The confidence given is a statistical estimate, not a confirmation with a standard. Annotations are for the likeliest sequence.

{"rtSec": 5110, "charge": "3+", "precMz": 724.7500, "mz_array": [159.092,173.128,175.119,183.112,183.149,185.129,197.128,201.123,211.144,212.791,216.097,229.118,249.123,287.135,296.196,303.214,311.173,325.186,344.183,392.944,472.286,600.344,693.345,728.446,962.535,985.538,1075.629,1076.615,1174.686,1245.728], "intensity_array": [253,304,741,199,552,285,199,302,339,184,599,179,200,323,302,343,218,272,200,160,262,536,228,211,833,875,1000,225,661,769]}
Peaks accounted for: 175.119: y1 +R, 472.286: y4 +PVT, 600.344: y5 +Q, 728.446: y6 +K, 962.535: y8 +AY, 1075.629: y9 +I, 1174.686: y10 +V, 1245.728: y11 +A, 201.123: b2 +LS, 183.112: b2-H2O, 311.173: b3-H2O, 173.128: a2, 185.129: int AL, 197.128: int PV, 216.097: int SQ, 287.135: int SQA, 325.186: int QPV, 344.183: int LET
Call: LSQAALETLAVIAYKQPVTR
Conf.: 0.90
Formula: C98H166N26O29
Monoisotopic mass: 2171.2314 Da
Matched intensity: 67%
Bonds covered: 9 of 19
Order not fixed by the main ion series: L1-S2, Q3-L9, A13-Y14, P17-T19

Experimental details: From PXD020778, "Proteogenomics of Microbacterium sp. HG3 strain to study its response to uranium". organism=Microbacterium sp. Conditions of this sample: strain: HG3. The digesting enzyme was trypsin. Acquisition was done on Q Exactive HF.